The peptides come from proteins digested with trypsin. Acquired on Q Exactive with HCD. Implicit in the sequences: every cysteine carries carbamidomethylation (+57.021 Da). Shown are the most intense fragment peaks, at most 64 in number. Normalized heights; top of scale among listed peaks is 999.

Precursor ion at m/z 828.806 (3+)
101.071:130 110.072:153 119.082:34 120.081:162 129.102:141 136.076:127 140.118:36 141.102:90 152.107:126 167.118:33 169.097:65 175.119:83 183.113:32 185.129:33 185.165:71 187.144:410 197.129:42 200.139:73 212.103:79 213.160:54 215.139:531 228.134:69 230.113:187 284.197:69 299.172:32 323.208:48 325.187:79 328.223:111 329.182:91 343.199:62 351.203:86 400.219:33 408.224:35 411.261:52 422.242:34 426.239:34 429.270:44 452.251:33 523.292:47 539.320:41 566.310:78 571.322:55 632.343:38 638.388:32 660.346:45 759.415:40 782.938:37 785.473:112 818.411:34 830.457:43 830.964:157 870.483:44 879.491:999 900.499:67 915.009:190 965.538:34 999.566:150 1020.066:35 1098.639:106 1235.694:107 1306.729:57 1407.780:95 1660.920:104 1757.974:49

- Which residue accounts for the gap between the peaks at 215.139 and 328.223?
  The distance between the peaks is 113.084, which fits the residue mass of leucine or isoleucine (L/I), 113.084.

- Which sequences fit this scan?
  TLLTQVAPPGVTAHVVDVAK(cr)MIR [very strong]

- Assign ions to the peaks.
  * 879.491 = y16++
* 215.139 = b2
* 187.144 = a2
* 915.009 = y17++
* 230.113 = int TQ
* 830.964 = y15++
* 110.072 = immonium H
* 999.566 = y8
* 101.071 = immonium Q
* 785.473 = y6
* 328.223 = b3
* 1235.694 = y10
* 1098.639 = y9
* 1660.920 = y15
* 1407.780 = y12
* 329.182 = int TQV
* 141.102 = int AP-CO
* 351.203 = int PPGV
* 175.119 = y1
* 325.187 = int LTQ-H2O
* 212.103 = int TQ-H2O
* 200.139 = int QV-CO
* 228.134 = int QV
* 900.499 = y7
* 169.097 = int AP
* 343.199 = int LTQ
* 1306.729 = y11
* 411.261 = b4-H2O
* 1757.974 = y16
* 523.292 = int PPGVTA
* 870.483 = y16-H2O++
* 429.270 = b4
* 197.129 = b2-H2O
* 539.320 = b5-H2O
* 1020.066 = y19-NH3++
* 452.251 = int PPGVT
* 400.219 = int TQVA
* 299.172 = int QVA
* 638.388 = b6-H2O